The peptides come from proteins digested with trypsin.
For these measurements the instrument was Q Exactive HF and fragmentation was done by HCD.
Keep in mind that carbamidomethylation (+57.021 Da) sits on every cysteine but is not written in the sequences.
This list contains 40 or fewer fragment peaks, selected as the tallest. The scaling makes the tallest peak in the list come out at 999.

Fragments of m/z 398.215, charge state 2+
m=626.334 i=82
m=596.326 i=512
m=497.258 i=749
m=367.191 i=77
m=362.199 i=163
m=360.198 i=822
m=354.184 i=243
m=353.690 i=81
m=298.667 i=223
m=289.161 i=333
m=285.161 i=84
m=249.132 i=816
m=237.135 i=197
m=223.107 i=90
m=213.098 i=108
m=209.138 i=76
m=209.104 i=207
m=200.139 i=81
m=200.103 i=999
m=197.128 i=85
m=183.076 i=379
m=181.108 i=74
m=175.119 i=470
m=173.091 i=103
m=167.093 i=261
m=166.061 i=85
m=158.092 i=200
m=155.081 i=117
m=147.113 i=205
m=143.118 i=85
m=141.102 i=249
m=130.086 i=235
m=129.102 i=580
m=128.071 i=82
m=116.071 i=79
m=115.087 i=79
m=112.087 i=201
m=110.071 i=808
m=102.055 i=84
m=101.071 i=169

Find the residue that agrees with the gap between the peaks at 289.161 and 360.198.
A residue mass of 71.037, that of alanine (A), matches the observed gap of 71.037.

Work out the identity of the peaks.
175.119 y(1); 289.161 y(3); 360.198 y(4); 497.258 y(5); 249.132 y(5)²⁺; 596.326 y(6); 298.667 y(6)²⁺; 200.103 b(2); 158.092 y(1)-NH3; 354.184 y(7)-NH3²⁺; 183.076 b(2)-NH3; 181.108 HA-CO internal; 209.104 HA internal; 209.138 VH-CO internal; 237.135 VH internal; 101.071 imm Q; 110.071 imm H; 112.087 imm R-NH3

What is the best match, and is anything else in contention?
AQVHAGGR (confidence 0.99)

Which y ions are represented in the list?
y1, y3, y4, y5 and y6.